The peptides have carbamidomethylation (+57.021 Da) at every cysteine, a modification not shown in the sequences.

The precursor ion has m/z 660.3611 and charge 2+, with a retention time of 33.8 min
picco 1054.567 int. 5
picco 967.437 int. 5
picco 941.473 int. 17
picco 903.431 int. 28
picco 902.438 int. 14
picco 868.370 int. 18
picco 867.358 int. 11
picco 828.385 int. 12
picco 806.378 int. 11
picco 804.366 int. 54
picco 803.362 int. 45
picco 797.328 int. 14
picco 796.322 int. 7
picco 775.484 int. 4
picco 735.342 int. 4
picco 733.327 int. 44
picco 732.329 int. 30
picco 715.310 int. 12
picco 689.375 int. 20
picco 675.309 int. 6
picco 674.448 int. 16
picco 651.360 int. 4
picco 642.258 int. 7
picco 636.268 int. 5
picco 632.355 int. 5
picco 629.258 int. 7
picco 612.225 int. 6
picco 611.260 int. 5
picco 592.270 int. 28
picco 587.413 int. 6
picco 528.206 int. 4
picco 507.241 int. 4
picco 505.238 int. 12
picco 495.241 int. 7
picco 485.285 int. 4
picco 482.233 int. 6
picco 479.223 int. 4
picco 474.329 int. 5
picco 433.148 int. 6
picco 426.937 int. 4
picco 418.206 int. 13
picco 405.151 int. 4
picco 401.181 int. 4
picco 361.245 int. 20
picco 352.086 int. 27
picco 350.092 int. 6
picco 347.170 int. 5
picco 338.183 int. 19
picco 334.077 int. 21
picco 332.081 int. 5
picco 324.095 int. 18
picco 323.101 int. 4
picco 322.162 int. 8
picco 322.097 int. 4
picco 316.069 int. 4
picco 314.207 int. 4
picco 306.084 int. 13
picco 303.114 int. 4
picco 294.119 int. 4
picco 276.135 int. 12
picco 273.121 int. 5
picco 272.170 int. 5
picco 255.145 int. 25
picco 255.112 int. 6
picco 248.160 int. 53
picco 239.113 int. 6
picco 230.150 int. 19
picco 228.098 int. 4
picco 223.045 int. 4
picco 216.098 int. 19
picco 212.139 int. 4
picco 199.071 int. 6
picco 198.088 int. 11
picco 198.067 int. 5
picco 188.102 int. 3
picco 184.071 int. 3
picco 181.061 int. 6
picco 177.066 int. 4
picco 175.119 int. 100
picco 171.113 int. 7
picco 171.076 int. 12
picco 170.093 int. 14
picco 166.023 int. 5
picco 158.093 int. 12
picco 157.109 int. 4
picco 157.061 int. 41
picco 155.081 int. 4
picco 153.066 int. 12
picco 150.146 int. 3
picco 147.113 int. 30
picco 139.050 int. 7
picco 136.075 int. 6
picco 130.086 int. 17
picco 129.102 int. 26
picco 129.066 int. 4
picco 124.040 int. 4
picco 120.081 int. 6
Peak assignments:
ion	m/z
y1	147.11
y2	248.16
y3	361.25
y4	474.33
y5	587.41
y6	674.45
b2	216.10
y1-H2O	129.10
y1-NH3	130.09
y2-H2O	230.15
b2-H2O	198.09
b2-NH3	199.07
b5-NH3	528.21
b6-NH3	629.26
b8-H2O	828.39
b9-H2O	941.47
a2	188.10
precursor-H2O(2+)	651.36
internal SLL	314.21
Rank 1: QSTNNTSLLITK
How sure: firm
Modified residues: none | Monoisotopic mass: 1318.7092 Da | Precursor mass error: -1.2 ppm | Intensity explained: 23% | Backbone bonds with an ion: 7 of 11 | Observed mass: 1318.708 Da

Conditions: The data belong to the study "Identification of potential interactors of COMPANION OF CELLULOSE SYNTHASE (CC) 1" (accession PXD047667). The sample comes from Arabidopsis thaliana. Conditions of this sample: material: seedlings; time: 10 days growth; medium: liquid half-strength Murashige and Skoog with 1% sucrose; extract: microsomal fraction, anti-GFP immunoprecipitation. Protease: trypsin. Fragmentation by HCD; spectra measured on Q Exactive HF.